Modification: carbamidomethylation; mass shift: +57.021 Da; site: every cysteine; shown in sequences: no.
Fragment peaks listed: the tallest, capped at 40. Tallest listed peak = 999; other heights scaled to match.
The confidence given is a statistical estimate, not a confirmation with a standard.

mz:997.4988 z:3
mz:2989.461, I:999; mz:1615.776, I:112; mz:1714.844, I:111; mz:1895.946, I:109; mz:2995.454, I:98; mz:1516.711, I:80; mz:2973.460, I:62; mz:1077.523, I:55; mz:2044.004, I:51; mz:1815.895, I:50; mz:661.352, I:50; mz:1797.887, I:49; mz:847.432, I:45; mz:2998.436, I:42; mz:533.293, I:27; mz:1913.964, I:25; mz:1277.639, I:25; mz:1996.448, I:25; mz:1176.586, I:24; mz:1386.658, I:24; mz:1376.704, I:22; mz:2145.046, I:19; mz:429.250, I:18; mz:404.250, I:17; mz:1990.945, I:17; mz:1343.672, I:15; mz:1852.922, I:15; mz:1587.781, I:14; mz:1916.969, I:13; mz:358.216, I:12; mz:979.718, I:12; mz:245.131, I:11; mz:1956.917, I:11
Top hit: MLLADQ[-17.0265]GQSW[+15.9949]KEEVVTVETWQEGSLK (prob. 40%); or anything else (prob. 60%)
Measured neutral mass: 2989.475 Da
Annotation:
mz:2989.461, I:999, ion:?; mz:1615.776, I:112, ion:?; mz:1714.844, I:111, ion:?; mz:1895.946, I:109, ion:?; mz:2995.454, I:98, ion:?; mz:1516.711, I:80, ion:?; mz:2973.460, I:62, ion:?; mz:1077.523, I:55, ion:y9; mz:2044.004, I:51, ion:?; mz:1815.895, I:50, ion:?; mz:661.352, I:50, ion:y6; mz:1797.887, I:49, ion:?; mz:847.432, I:45, ion:y7; mz:2998.436, I:42, ion:?; mz:533.293, I:27, ion:y5; mz:1913.964, I:25, ion:?; mz:1277.639, I:25, ion:y11; mz:1996.448, I:25, ion:?; mz:1176.586, I:24, ion:y10; mz:1386.658, I:24, ion:?; mz:1376.704, I:22, ion:y12; mz:2145.046, I:19, ion:?; mz:429.250, I:18, ion:b4; mz:404.250, I:17, ion:y4; mz:1990.945, I:17, ion:?; mz:1343.672, I:15, ion:?; mz:1852.922, I:15, ion:?; mz:1587.781, I:14, ion:y14-NH3; mz:1916.969, I:13, ion:?; mz:358.216, I:12, ion:b3; mz:979.718, I:12, ion:?; mz:245.131, I:11, ion:b2; mz:1956.917, I:11, ion:?

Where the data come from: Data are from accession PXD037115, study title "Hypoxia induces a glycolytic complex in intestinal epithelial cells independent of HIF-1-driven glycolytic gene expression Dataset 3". This one is from Homo sapiens. Experimental condition: strain: Caco-2; material: cells. For digestion, trypsin was used. Analysis was carried out on Q Exactive. The software merged each recognised isotope cluster into one peak at charge 1.